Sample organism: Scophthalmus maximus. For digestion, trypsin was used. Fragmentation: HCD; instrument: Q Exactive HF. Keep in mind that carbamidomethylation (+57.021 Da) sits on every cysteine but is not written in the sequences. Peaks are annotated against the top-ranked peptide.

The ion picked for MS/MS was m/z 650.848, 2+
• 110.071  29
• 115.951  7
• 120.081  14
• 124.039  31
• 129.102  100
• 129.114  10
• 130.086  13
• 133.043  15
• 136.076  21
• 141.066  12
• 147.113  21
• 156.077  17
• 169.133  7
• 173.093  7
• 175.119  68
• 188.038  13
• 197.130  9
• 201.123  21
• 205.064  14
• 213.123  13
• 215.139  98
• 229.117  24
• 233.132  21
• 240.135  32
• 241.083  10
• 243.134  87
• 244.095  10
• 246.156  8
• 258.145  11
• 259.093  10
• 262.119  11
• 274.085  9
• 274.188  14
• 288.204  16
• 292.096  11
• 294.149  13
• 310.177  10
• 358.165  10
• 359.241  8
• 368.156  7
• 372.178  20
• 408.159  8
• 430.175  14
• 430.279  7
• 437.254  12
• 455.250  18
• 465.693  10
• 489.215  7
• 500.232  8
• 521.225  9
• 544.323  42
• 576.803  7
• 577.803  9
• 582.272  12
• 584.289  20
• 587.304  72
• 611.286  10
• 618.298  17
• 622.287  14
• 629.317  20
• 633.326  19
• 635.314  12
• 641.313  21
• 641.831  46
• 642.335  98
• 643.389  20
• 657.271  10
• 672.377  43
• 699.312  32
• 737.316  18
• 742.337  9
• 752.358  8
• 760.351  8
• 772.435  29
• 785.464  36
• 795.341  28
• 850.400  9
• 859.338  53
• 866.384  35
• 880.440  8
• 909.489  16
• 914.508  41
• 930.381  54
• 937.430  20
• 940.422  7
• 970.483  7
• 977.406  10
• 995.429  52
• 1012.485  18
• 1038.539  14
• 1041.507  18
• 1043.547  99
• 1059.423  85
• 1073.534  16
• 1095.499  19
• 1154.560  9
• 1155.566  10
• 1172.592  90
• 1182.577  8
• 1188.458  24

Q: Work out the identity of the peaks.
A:
  175.12 y1 +R
  246.16 y2 +A
  359.24 y3 +L
  430.28 y4 +A
  544.32 y5 +N
  672.38 y6 +Q
  785.46 y7 +L
  914.51 y8 +E
  1043.55 y9 +E
  1172.59 y10 +E
  258.15 b2 +KE
  629.32 b5 +EEL
  1155.57 y10-NH3
  577.80 y10-H2O^2+
  240.14 b2-H2O
  642.34 precursor-NH3^2+
  129.11 Imm-R

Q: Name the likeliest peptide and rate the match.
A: KEEELQNALAR
Confidence: near certain
Looks chimeric with: LEEACDM(ox)YVR, charge 2, m/z 651.27; its peaks: b2 243.13, y2 274.19, b3 372.18, y3 437.25, y4 584.29, y5 699.31, y7 930.38, y8 1059.42